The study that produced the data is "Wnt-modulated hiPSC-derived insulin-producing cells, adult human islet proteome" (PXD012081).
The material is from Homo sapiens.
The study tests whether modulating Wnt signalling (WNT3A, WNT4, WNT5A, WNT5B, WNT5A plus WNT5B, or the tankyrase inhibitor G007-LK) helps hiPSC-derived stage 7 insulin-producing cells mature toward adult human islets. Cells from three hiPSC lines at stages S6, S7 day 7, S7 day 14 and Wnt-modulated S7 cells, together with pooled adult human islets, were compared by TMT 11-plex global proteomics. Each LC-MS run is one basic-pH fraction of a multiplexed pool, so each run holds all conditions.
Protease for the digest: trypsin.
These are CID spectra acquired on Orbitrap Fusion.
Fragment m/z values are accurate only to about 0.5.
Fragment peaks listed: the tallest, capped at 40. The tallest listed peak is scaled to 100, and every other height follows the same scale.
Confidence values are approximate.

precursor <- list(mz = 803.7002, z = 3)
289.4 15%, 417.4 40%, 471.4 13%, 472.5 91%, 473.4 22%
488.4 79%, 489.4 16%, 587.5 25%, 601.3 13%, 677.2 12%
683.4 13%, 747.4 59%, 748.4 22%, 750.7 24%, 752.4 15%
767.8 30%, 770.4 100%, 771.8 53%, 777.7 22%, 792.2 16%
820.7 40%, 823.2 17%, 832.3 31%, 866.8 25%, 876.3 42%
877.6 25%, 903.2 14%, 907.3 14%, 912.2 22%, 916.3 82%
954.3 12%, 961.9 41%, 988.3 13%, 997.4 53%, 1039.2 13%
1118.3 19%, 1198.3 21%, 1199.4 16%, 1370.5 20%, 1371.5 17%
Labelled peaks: 289.4: y2 | 417.4: y3 | 471.4: y4-NH3 | 472.5: b2 | 473.4: b2 iso1 | 488.4: y4 | 489.4: y4 iso1 | 587.5: y5 | 683.4: b5 | 747.4: y6 | 748.4: y6 iso1 | 752.4: b6-H2O | 767.8: b13 2+ | 770.4: b6 | 771.8: y13 2+ | 820.7: y14 2+ | 823.2: b14-H2O 2+ | 832.3: b14 2+ | 876.3: y7 | 912.2: b15 2+ or y17-H2O 2+ | 954.3: b8 | 961.9: b16 2+ | 997.4: b17 2+ | 1118.3: b19 2+ | 1370.5: b12 | 1371.5: b12 iso1
Best match: (tmt)-LEPGGSPSDEGDYEC(cam)VAQNR
Match confidence: near certain
PTMs: a TMT 6/10/11-plex tag on the N-terminus and carbamidomethylation on C15 | Chemical formula: C96[13C]4H154N27[15N]O39S | Calculated mass: 2408.0753 Da | Mass error: +1.4 ppm | Explained intensity: 75% | Bonds covered: 13 of 19 | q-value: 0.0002 | Source protein: Immunoglobulin superfamily DCC subclass member 3 (IGDCC3, Q8IVU1) | Location: 103-122 | Species: Homo sapiens